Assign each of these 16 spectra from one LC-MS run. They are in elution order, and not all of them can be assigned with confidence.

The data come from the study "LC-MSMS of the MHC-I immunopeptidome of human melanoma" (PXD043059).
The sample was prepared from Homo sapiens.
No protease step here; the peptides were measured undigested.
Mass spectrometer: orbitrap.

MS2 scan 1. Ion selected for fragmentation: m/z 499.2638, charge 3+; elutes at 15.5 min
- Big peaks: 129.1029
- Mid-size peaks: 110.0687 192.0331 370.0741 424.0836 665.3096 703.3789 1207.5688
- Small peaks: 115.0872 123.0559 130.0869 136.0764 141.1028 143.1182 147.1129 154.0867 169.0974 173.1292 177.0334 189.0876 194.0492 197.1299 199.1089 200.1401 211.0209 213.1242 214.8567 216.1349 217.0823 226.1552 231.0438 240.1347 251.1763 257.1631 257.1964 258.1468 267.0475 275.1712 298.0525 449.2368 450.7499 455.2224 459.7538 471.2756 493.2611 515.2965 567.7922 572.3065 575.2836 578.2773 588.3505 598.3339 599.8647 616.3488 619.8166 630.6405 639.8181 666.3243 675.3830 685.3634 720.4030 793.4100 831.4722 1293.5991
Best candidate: SLRASTSKSESSQK
Confidence: very high, 99%
Other possibilities: nothing close
Protein's organism: Homo sapiens; Neutral mass: 1494.770 Da
Peak identities: 147.11 is y(1) | 275.17 is y(2) | 449.24 is y(4) | 578.28 is y(5) | 665.31 is y(6) | 793.41 is y(7) | 515.30 is b(5) | 258.15 is b(5) 2+ | 616.35 is b(6) | 703.38 is b(7) | 831.47 is b(8) | 459.75 is b(9) 2+ | 567.79 is b(11) 2+ | 129.10 is y(1)-H2O | 130.09 is y(1)-NH3 | 257.16 is y(2)-H2O | 639.82 is y(12)-NH3 2+ | 598.33 is b(6)-H2O | 685.36 is b(7)-H2O | 450.75 is b(9)-H2O 2+ | 666.32 is b(13)-H2O 2+ | 173.13 is a(2) | 588.35 is a(6) | 675.38 is a(7) | 493.26 is parent-H2O 3+

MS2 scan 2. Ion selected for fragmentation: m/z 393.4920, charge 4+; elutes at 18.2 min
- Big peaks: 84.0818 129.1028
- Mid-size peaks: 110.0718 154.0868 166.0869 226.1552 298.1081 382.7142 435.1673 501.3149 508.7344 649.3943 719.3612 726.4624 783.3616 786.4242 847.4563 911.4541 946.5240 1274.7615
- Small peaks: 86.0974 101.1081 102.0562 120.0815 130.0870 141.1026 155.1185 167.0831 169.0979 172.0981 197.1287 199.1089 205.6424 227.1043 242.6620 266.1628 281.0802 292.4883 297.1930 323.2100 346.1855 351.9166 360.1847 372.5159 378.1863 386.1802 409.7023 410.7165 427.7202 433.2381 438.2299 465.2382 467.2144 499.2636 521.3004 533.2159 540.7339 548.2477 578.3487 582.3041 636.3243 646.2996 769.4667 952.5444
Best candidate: KPAPPKPEPKPRKT
Confidence: high, 90%
Other possibilities: nothing close
Protein's organism: Homo sapiens; Neutral mass: 1569.939 Da
Peak identities: 501.31 is y(4) | 726.46 is y(6) | 1274.76 is y(11) | 226.16 is b(2) | 297.19 is b(3) | 102.06 is y(1)-H2O | 101.11 is a(1) | 84.08 is imm. K-NH3

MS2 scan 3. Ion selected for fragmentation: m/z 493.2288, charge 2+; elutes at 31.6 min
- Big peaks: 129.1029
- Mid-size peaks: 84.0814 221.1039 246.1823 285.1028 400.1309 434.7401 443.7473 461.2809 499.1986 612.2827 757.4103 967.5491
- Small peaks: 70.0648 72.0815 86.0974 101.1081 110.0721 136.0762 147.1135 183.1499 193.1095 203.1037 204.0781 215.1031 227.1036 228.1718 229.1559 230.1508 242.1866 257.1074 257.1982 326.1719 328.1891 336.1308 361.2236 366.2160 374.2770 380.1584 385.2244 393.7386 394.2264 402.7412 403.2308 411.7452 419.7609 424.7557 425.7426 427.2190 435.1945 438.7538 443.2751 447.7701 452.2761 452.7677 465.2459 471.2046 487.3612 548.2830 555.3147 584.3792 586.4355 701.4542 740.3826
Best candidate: no reliable match
Neutral mass: 984.443 Da

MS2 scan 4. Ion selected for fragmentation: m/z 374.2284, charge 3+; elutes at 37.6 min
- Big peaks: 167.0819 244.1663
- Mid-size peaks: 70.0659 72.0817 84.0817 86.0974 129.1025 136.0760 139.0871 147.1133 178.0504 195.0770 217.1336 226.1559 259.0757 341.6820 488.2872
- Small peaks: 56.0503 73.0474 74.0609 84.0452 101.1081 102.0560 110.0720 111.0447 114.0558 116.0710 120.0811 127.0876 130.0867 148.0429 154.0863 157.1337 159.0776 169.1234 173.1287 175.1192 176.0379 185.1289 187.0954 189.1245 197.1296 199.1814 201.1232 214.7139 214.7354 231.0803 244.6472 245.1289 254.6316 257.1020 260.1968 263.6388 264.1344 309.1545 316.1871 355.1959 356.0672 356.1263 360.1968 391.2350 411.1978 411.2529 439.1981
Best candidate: no peptide assigned
Neutral mass: 1119.663 Da

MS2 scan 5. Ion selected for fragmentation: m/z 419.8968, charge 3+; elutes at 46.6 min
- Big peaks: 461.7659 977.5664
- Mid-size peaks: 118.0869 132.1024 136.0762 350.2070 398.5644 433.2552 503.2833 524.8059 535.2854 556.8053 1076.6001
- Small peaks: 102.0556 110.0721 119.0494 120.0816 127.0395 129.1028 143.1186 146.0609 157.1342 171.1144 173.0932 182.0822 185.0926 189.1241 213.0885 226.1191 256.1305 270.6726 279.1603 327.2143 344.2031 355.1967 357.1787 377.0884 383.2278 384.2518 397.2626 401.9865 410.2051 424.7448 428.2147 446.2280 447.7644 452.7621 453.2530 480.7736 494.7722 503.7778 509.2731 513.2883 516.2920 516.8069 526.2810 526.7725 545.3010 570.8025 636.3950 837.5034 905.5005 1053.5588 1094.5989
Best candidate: RLNRLPDGM[Oxidation]AV
Confidence: high, 95%
Other possibilities: nothing close
Protein's organism: Homo sapiens; Neutral mass: 1256.669 Da
Peak identities: 118.09 is y(1) | 189.12 is y(2) | 270.67 is b(4) 2+ | 327.21 is b(5) 2+ | 433.26 is b(7) 2+ | 461.77 is b(8) 2+ | 535.29 is b(9) 2+ | 570.80 is b(10) 2+ | 171.11 is y(2)-H2O | 636.40 is b(5)-NH3 | 424.74 is b(7)-NH3 2+ | 905.50 is b(8)-NH3 | 452.76 is b(8)-H2O 2+ | 453.25 is b(8)-NH3 2+ | 526.28 is b(9)-H2O 2+ | 526.77 is b(9)-NH3 2+ | 1076.60 is b(10)-CH4SO | 398.56 is parent-CH4SO 3+

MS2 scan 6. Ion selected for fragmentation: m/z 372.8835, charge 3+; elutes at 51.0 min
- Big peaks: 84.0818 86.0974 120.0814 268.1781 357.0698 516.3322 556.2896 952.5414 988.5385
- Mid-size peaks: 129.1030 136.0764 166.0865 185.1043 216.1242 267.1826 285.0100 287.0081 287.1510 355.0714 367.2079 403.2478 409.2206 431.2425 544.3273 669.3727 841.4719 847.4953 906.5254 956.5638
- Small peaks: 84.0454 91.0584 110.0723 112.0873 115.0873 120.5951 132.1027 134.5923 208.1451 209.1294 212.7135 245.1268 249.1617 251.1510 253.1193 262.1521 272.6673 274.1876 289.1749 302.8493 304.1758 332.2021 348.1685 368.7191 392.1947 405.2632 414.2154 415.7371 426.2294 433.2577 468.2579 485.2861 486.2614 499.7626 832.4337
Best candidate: KRYLFRSF
Confidence: very high, 99%
Other possibilities: nothing close
Protein's organism: Homo sapiens; Neutral mass: 1115.629 Da
Peak identities: 166.09 is y(1) | 253.12 is y(2) | 409.22 is y(3) | 556.29 is y(4) | 669.37 is y(5) | 832.43 is y(6) | 988.54 is y(7) | 392.19 is y(3)-NH3 | 486.26 is y(7)-NH3 2+ | 268.18 is b(2)-NH3 | 134.59 is b(2)-NH3 2+ | 431.24 is b(3)-NH3 | 216.12 is b(3)-NH3 2+ | 544.33 is b(4)-NH3 | 272.67 is b(4)-NH3 2+ | 847.50 is b(6)-NH3 | 367.21 is parent-NH3 3+ | 304.18 is int(FR) | 433.26 is int(RYL) | 84.08 is imm. K-NH3 | 86.10 is imm. L/I | 112.09 is imm. R-NH3 | 120.08 is imm. F | 136.08 is imm. Y

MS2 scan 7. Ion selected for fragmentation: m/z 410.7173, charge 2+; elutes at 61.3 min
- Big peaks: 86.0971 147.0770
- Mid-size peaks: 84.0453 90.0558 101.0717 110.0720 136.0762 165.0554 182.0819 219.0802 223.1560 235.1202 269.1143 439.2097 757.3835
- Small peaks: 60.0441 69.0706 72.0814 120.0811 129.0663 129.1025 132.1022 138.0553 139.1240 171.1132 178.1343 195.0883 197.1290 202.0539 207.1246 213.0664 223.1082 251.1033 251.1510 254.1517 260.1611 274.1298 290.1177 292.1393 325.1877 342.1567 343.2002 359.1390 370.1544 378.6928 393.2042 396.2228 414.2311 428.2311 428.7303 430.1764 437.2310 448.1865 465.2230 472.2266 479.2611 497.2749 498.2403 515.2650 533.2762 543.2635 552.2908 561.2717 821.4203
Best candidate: AM[Oxidation]AGTLLGA
Confidence: high, 95%
Other possibilities: nothing close
Protein's organism: Homo sapiens; Neutral mass: 819.420 Da
Peak identities: 90.06 is y(1) | 147.08 is y(2) | 260.16 is y(3) | 219.08 is b(2) | 290.12 is b(3) | 448.19 is b(5) | 561.27 is b(6) | 129.07 is y(2)-H2O | 430.18 is b(5)-H2O | 497.27 is b(6)-CH4SO | 543.26 is b(6)-H2O | 533.28 is a(6) | 343.20 is int(AGTL) | 86.10 is imm. L/I

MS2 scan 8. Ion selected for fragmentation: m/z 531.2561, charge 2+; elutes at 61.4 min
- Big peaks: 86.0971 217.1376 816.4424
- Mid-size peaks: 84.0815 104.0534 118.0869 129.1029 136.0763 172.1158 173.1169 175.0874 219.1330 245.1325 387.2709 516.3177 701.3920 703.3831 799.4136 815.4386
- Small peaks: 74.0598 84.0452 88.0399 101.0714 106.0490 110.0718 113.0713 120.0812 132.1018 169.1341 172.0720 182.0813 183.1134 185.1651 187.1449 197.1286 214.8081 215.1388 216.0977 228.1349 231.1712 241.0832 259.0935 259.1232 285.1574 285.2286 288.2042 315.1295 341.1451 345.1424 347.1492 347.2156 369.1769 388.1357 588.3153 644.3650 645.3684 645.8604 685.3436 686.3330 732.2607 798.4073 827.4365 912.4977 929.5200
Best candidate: SQEEEEVIV
Confidence: low, 60%
Other possibilities: nothing close
Neutral mass: 1060.498 Da
Peak identities: 118.09 is y(1) | 231.17 is y(2) | 588.32 is y(5) | 216.10 is b(2) | 345.14 is b(3) | 732.26 is b(6) | 84.05 is imm. E-H2O | 86.10 is imm. L/I | 101.07 is imm. Q

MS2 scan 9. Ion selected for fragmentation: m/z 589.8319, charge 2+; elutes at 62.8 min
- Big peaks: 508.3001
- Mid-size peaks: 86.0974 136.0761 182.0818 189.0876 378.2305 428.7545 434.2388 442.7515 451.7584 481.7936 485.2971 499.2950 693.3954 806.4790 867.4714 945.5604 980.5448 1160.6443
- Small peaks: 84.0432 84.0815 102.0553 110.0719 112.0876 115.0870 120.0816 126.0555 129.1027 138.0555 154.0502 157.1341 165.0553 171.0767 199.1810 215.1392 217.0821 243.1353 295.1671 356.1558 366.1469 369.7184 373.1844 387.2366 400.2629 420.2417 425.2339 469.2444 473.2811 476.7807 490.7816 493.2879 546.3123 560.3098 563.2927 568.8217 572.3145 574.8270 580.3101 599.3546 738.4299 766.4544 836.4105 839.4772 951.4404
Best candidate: SERLLRELY
Confidence: very high, 99%
Other possibilities: nothing close
Protein's organism: Homo sapiens; Neutral mass: 1177.649 Da
Peak identities: 182.08 is y(1) | 295.17 is y(2) | 580.31 is y(4) | 693.40 is y(5) | 806.48 is y(6) | 481.79 is y(7) 2+ | 546.31 is y(8) 2+ | 217.08 is b(2) | 373.18 is b(3) | 599.35 is b(5) | 378.23 is b(6) 2+ | 442.75 is b(7) 2+ | 499.30 is b(8) 2+ | 945.56 is y(7)-NH3 | 473.28 is y(7)-NH3 2+ | 356.16 is b(3)-NH3 | 469.24 is b(4)-NH3 | 738.43 is b(6)-NH3 | 369.72 is b(6)-NH3 2+ | 867.47 is b(7)-NH3 | 434.24 is b(7)-NH3 2+ | 490.78 is b(8)-NH3 2+ | 189.09 is a(2) | 215.14 is int(EL-CO) | 243.14 is int(EL) | 84.04 is imm. E-H2O | 86.10 is imm. L/I | 102.06 is imm. E | 112.09 is imm. R-NH3 | 136.08 is imm. Y

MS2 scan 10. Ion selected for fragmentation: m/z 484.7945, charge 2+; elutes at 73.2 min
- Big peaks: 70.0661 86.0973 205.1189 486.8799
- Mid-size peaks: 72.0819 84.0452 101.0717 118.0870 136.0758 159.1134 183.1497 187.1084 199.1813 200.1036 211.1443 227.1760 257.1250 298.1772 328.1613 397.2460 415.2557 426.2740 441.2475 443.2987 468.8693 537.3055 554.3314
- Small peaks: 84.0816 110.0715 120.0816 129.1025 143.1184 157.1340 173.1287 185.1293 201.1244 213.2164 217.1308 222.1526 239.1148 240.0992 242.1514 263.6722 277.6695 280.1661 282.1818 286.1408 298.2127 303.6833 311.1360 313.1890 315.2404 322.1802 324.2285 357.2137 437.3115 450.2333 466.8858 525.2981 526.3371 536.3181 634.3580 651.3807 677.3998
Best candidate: ILAQQPLSV
Confidence: very high, 98%
Other possibilities: nothing close
Protein's organism: Homo sapiens; Neutral mass: 967.574 Da
Peak identities: 118.09 is y(1) | 205.12 is y(2) | 415.26 is y(4) | 227.18 is b(2) | 298.21 is b(3) | 426.27 is b(4) | 554.33 is b(5) | 651.38 is b(6) | 187.11 is y(2)-H2O | 397.25 is y(4)-H2O | 525.30 is y(5)-H2O | 536.32 is b(5)-H2O | 537.31 is b(5)-NH3 | 634.36 is b(6)-NH3 | 199.18 is a(2) | 526.34 is a(5) | 157.13 is int(LA-CO) | 173.13 is int(LS-CO) | 183.15 is int(PL-CO) | 185.13 is int(LA) | 200.10 is int(AQ) | 201.12 is int(LS) | 211.14 is int(PL) | 257.13 is int(QQ) | 280.17 is int(PLS-H2O) | 298.18 is int(PLS) | 313.19 is int(LAQ) | 328.16 is int(AQQ) | 441.25 is int(LAQQ) | 70.07 is imm. P | 72.08 is imm. V | 84.05 is imm. Q-NH3 | 86.10 is imm. L/I | 101.07 is imm. Q

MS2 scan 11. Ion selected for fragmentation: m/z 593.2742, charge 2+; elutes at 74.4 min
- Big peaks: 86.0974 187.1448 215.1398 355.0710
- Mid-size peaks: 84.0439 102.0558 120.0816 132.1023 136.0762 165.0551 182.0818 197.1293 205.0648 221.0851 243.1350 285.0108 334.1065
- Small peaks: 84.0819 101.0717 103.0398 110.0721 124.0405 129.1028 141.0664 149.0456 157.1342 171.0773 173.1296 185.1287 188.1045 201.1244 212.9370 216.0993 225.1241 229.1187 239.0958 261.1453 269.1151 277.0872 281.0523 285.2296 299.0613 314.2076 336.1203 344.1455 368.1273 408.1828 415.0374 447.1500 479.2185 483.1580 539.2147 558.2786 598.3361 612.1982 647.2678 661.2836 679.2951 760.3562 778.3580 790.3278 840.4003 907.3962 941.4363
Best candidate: TLVEDYGM[Oxidation]EL
Confidence: high, 95%
Other possibilities: nothing close
Protein's organism: Homo sapiens; Neutral mass: 1184.534 Da
Peak identities: 132.10 is y(1) | 261.15 is y(2) | 408.18 is y(3) | 215.14 is b(2) | 314.21 is b(3) | 558.28 is b(5) | 778.36 is b(7) | 243.14 is y(2)-H2O | 679.30 is y(6)-CH4SO | 197.13 is b(2)-H2O | 760.36 is b(7)-H2O | 907.40 is b(8)-H2O | 187.14 is a(2) | 201.12 is int(VE-CO) | 205.06 is int(GM[Oxidation]) | 229.12 is int(VE) | 277.09 is int(M[Oxidation]E) | 334.11 is int(GM[Oxidation]E) | 336.12 is int(DYG) | 344.15 is int(VED) | 368.13 is int(YGM[Oxidation]) | 483.16 is int(DYGM[Oxidation]) | 84.04 is imm. E-H2O | 86.10 is imm. L/I | 102.06 is imm. E | 136.08 is imm. Y

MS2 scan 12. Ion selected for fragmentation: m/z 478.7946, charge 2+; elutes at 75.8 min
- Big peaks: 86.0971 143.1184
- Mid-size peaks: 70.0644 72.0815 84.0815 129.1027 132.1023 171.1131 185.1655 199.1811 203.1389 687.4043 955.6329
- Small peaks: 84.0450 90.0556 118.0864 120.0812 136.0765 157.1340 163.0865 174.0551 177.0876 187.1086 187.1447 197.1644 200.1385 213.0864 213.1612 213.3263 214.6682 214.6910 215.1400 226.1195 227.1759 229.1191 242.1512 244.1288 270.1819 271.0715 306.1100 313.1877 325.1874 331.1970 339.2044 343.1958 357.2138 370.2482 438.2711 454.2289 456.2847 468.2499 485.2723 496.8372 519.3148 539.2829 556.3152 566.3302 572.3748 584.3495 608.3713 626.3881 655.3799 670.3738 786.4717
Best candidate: GLVDKLQAL
Confidence: high, 85%
Other possibilities: AVVSGVLQAL (very low, 10%)
Another sequence also explains some of the peaks.
Protein's organism: Homo sapiens; Neutral mass: 955.575 Da
Peak identities for the first candidate: 132.10 is y(1) | 203.14 is y(2) | 331.20 is y(3) | 572.37 is y(5) | 687.40 is y(6) | 786.47 is y(7) | 171.11 is b(2) | 270.18 is b(3) | 626.39 is b(6) | 313.19 is y(3)-H2O | 670.37 is y(6)-NH3 | 608.37 is b(6)-H2O | 143.12 is a(2) | 185.17 is int(LV-CO) | 213.16 is int(LV) | 242.15 is int(LQ) | 244.13 is int(DK) | 343.20 is int(VDK) | 357.21 is int(DKL) | 370.25 is int(KLQ) | 456.28 is int(LVDK) | 485.27 is int(DKLQ) | 72.08 is imm. V | 84.05 is imm. Q-NH3 | 84.08 is imm. K-NH3 | 86.10 is imm. L/I

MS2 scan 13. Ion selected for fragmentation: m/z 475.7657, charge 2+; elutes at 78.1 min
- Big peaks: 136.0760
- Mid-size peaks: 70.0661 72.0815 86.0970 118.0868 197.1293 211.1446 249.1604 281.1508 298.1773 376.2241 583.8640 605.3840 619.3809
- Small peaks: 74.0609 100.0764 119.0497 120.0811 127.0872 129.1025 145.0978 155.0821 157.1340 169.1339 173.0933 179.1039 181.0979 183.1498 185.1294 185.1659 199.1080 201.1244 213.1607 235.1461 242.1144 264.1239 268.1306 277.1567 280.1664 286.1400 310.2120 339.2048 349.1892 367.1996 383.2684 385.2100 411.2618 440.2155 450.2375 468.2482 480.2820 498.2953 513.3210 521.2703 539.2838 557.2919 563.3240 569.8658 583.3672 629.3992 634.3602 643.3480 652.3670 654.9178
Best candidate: PLSATSLYV
Confidence: high, 85%
Other possibilities: nothing close
Protein's organism: Homo sapiens; Neutral mass: 949.517 Da
Peak identities: 118.09 is y(1) | 281.15 is y(2) | 211.14 is b(2) | 298.18 is b(3) | 557.29 is b(6) | 100.08 is y(1)-H2O | 376.22 is y(3)-H2O | 280.17 is b(3)-H2O | 539.28 is b(6)-H2O | 652.37 is b(7)-H2O | 183.15 is a(2) | 145.10 is int(AT-CO) | 155.08 is int(AT-H2O) | 173.09 is int(AT) | 201.12 is int(LS) | 249.16 is int(LY-CO) | 277.16 is int(LY) | 70.07 is imm. P | 72.08 is imm. V | 74.06 is imm. T | 86.10 is imm. L/I | 136.08 is imm. Y

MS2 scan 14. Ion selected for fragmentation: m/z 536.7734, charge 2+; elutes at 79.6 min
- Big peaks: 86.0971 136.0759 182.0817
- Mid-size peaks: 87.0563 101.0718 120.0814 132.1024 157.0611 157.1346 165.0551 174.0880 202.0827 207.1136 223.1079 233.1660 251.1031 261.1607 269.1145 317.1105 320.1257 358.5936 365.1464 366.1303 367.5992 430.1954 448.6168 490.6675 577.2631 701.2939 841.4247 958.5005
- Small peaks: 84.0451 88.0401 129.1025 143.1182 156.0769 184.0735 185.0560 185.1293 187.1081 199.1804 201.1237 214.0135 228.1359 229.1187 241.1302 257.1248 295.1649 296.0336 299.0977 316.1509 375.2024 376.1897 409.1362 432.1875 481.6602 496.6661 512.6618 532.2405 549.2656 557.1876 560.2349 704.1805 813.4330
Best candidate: not identified
Neutral mass: 1071.532 Da

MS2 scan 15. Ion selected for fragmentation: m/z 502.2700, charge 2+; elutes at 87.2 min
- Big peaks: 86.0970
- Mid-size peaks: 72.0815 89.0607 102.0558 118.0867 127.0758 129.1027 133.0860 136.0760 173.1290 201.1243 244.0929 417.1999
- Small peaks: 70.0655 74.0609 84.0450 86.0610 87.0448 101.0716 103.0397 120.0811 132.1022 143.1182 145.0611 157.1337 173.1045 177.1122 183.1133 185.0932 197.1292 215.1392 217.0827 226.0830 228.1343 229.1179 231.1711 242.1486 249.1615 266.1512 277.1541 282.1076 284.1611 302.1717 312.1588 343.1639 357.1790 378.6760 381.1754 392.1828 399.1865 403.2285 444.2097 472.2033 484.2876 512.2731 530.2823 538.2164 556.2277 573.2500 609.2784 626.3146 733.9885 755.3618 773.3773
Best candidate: SLTDINELV
Confidence: moderate, 75%
Other possibilities: ISTDLQDLV (very low, 20%)
Another sequence also explains some of the peaks.
Neutral mass: 1002.525 Da
Peak identities for the first candidate: 118.09 is y(1) | 231.17 is y(2) | 201.12 is b(2) | 302.17 is b(3) | 417.20 is b(4) | 530.28 is b(5) | 773.38 is b(7) | 183.11 is b(2)-H2O | 284.16 is b(3)-H2O | 399.19 is b(4)-H2O | 512.27 is b(5)-H2O | 626.31 is b(6)-H2O | 755.36 is b(7)-H2O | 173.13 is a(2) | 197.13 is int(LT-H2O) | 215.14 is int(LT) | 217.08 is int(TD) | 226.08 is int(NE-H2O) | 228.13 is int(IN) | 229.12 is int(DI) | 244.09 is int(NE) | 343.16 is int(DIN) | 357.18 is int(INE) | 444.21 is int(TDIN) | 472.20 is int(DINE) | 72.08 is imm. V | 74.06 is imm. T | 84.05 is imm. E-H2O | 86.10 is imm. L/I | 102.06 is imm. E

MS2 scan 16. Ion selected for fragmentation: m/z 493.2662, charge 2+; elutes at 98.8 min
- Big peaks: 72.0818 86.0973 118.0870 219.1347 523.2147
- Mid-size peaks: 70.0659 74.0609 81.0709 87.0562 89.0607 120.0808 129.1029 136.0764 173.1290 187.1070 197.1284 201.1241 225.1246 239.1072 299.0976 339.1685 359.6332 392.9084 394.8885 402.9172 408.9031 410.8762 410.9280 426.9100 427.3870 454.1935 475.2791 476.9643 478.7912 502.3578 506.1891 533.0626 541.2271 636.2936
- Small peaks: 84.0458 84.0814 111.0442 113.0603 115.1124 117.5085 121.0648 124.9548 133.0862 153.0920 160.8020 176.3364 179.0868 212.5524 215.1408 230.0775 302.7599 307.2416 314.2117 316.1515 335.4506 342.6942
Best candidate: [Gln->pyro-Glu]-QLNDSIITV
Confidence: high, 95%
Other possibilities: nothing close
Protein's organism: Homo sapiens; Neutral mass: 984.518 Da
Peak identities: 118.09 is y(1) | 219.13 is y(2) | 225.12 is b(2) | 339.17 is b(3) | 454.19 is b(4) | 541.23 is b(5) | 201.12 is y(2)-H2O | 314.21 is y(3)-H2O | 523.21 is b(5)-H2O | 84.05 is a(1) | 197.13 is a(2) | 215.14 is int(IT) | 230.08 is int(ND) | 316.15 is int(DSI) | 72.08 is imm. V | 74.06 is imm. T | 86.10 is imm. L/I | 87.06 is imm. N